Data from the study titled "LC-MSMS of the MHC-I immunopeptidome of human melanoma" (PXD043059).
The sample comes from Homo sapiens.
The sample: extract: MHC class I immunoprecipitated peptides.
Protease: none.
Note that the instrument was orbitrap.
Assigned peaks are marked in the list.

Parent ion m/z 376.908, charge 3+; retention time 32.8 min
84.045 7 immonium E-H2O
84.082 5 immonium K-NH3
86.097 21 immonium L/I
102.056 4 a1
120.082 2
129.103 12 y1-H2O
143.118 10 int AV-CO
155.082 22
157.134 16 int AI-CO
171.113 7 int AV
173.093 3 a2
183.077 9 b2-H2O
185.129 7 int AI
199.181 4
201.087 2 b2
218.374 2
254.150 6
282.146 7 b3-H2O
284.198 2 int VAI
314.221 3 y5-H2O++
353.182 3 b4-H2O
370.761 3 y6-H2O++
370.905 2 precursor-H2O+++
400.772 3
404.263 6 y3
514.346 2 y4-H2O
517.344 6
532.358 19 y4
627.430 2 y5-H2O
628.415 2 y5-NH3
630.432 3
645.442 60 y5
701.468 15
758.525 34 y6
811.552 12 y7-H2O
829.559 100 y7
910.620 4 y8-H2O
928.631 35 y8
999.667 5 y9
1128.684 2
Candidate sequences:
  EAVAILKRTK, 0.99
Modifications: none; Calculated mass: 1127.7026 Da; Matched intensity: 86%; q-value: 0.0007